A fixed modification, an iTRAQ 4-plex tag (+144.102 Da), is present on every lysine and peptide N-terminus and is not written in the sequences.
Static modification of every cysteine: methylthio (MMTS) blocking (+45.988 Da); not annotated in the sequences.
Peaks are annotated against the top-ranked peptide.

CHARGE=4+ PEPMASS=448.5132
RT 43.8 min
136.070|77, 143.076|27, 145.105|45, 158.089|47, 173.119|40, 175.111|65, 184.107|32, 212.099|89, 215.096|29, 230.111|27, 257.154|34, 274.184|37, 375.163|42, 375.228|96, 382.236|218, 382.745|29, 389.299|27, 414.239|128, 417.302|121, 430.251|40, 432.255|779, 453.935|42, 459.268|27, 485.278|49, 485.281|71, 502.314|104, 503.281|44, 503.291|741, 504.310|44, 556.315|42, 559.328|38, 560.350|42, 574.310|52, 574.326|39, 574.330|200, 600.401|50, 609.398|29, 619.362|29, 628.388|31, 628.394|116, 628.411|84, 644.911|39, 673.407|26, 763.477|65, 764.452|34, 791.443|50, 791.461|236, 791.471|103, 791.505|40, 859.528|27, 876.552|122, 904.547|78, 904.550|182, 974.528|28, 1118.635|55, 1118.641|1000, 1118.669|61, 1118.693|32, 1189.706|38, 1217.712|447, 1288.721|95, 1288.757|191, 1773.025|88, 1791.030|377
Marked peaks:
y2 274.184
y3 375.228
y4 432.255
y5 503.291
y6 574.330
y7 673.407
b1 417.302
b3 628.394
b4 791.461
b5 904.550
b6 2+ 502.314
b7 1118.641
b8 1217.712
b9 1288.757
y4-H2O 414.239
y5-H2O 485.281
y6-H2O 556.315
a3 600.401
a5 876.552
a8 1189.706
p 1791.030
internal AGT 230.111
internal PNY 375.163
What it could be: {"KPNYLVDVAAGTVR": "99%"}
Modified residues: only the fixed ones
Chemical formula: C75[13C]6H135N21[15N]2O22
Monoisotopic mass: 1790.0294 Da
Order taken from the database: P2-N3, V13-R14

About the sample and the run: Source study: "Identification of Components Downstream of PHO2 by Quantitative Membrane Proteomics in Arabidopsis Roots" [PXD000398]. The sample material stems from Arabidopsis thaliana. Root membrane proteins were digested with trypsin, labelled with iTRAQ 4-plex and fractionated by SCX. LC-MS/MS ran on a Waters Q-TOF Premier (replicate 1) or an AB SCIEX TripleTOF 5600 (replicates 2 and 3). Recorded for this sample: material: root; fraction: SCX fraction 48. The proteins underwent trypsin digestion. Analysis was carried out on TripleTOF 5600.